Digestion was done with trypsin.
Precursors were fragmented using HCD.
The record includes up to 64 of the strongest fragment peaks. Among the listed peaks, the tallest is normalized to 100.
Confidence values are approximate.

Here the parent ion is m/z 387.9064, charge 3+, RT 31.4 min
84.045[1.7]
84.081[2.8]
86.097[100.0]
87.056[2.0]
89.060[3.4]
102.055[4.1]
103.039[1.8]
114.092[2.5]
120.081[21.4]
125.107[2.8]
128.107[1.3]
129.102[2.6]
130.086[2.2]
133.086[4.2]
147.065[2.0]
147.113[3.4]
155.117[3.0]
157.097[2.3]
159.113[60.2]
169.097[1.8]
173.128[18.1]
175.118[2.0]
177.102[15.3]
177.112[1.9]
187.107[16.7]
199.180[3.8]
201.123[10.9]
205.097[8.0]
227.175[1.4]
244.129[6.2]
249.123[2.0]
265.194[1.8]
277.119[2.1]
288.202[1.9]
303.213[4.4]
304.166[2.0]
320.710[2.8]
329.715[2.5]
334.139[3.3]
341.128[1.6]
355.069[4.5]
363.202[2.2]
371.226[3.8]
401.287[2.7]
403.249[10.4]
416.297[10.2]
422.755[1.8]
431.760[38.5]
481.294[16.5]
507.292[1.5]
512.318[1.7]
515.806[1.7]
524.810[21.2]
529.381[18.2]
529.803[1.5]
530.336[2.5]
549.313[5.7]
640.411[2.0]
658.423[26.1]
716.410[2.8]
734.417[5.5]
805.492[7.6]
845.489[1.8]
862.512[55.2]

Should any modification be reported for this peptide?
None.

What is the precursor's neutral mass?
Subtract 1.00728 from the m/z and multiply the result by 3: 1160.697 Da.

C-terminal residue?
Lysine, symbol K.

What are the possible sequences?
* LSVGFELLRK, secure

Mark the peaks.
immonium E-H2O	84.045
immonium K-NH3	84.081
immonium L/I	86.097
immonium E	102.055
immonium F	120.081
y1-H2O+	129.102
y1-NH3+	130.086
y1+	147.113
int(VG)	157.097
int(SV-CO)	159.113
int(SV-H2O)	169.097
a2+	173.128
int(GF-CO)	177.102
int(SV)	187.107
int(LL-CO)	199.180
b2+	201.123
int(GF)	205.097
int(LL)	227.175
int(SVG)	244.129
int(FE-CO)	249.123
y4++	265.194
int(FE)	277.119
y2+	303.213
int(VGF)	304.166
y5-H2O++	320.710
y5++	329.715
int(GFE)	334.139
y6++	403.249
y3+	416.297
y7-H2O++	422.755
y7++	431.760
y8++	481.294
int(ELLR)	512.318
y9-H2O++	515.806
y9++	524.810
y4+	529.381
y5-H2O+	640.411
y5+	658.423
y6+	805.492
y7-NH3+	845.489
y7+	862.512

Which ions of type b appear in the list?
b2.